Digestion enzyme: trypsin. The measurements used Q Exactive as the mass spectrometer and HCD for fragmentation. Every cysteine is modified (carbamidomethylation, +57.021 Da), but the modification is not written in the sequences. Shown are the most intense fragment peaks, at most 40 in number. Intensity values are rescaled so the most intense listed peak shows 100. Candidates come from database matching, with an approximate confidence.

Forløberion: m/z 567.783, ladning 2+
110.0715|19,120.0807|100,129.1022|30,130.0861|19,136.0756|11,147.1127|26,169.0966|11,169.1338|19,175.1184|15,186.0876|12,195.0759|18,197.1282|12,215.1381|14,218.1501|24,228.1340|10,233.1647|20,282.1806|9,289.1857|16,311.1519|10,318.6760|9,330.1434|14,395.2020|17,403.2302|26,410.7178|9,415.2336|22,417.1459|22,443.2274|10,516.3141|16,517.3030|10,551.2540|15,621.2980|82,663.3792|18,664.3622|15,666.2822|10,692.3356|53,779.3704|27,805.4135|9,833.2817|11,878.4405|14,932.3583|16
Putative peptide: (-17.03)-QAFIAPEGYR (0.99)
Share of listed intensity explained: 51%; Backbone bonds with an ion: 5 of 9; Neutral mass: 1133.551 Da; Order not shown by the fragments: Q1-F3, P6-E7, G8-Y9
Ion assignments:
175.1184: y1
395.2020: y3
621.2980: y5
311.1519: y5 2+
692.3356: y6
805.4135: y7
330.1434: b3
443.2274: b4
779.3704: b8-H2O
415.2336: a4
169.0966: int AP
282.1806: int IAP
403.2302: int AFIA
120.0807: imm. F
136.0756: imm. Y